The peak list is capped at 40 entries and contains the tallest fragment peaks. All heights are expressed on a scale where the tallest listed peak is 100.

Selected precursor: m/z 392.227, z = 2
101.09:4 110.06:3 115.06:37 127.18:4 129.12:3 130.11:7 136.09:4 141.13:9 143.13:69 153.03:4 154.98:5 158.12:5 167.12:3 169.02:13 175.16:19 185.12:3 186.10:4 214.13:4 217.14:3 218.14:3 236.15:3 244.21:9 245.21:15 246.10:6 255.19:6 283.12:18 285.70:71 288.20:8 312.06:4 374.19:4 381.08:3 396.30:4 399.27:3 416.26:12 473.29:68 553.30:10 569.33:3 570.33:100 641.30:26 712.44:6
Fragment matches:
115.06  a2
143.13  b2
158.12  y1-NH3
175.16  y1
186.10  a3
214.13  b3
283.12  a4
285.70  y5^2
288.20  y2
399.27  y3-NH3
416.26  y3
473.29  y4
553.30  y5-NH3
570.33  y5
641.30  y6
712.44  y7
Best hit: AAAPGQLR
Est. probability: 0.99
Matched intensity: 79%; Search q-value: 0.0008; Measured neutral mass: 782.439 Da

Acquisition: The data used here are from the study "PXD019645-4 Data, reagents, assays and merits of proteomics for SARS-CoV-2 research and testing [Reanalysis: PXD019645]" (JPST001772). The protein sample was treated with trypsin for digestion. Instrument = Orbitrap Fusion Lumos. Fragment m/z values are accurate only to about 0.5.